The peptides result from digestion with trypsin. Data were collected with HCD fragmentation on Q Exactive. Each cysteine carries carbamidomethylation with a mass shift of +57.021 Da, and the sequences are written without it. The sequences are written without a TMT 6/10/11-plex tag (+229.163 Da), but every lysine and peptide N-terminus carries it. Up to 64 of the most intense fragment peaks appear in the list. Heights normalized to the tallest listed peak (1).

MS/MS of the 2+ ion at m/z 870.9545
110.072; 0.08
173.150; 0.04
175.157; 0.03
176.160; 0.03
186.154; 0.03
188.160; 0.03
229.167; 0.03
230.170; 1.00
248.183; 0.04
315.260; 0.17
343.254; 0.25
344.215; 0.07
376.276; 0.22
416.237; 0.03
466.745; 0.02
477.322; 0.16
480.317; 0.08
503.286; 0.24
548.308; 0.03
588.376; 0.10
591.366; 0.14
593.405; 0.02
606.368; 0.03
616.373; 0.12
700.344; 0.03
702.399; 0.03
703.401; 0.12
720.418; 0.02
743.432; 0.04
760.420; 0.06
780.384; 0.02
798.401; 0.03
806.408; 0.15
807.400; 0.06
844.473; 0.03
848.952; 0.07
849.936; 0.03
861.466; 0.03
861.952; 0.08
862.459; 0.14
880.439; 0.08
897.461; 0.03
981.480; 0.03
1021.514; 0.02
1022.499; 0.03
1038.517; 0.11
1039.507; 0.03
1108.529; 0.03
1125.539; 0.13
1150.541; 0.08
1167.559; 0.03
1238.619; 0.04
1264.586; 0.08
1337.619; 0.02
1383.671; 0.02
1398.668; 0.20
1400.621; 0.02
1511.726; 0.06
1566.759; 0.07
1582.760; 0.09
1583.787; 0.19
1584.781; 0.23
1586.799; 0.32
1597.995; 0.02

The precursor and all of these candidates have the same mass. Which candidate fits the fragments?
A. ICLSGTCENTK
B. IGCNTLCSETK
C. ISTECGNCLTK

A

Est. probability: 0.99
Peak labels:
376.276 y(1)
477.322 y(2)
591.366 y(3)
720.418 y(4)
880.439 y(5)
981.480 y(6)
1038.517 y(7)
1125.539 y(8)
1238.619 y(9)
1398.668 y(10)
343.254 b(1)
503.286 b(2)
616.373 b(3)
703.401 b(4)
760.420 b(5)
861.466 b(6)
1021.514 b(7)
1150.541 b(8)
1264.586 b(9)
702.399 y(4)-H2O
1108.529 y(8)-NH3
315.260 a(1)
588.376 a(3)
861.952 p-H2O^2
230.170 whole tag
862.459 p-H2O^2 isotope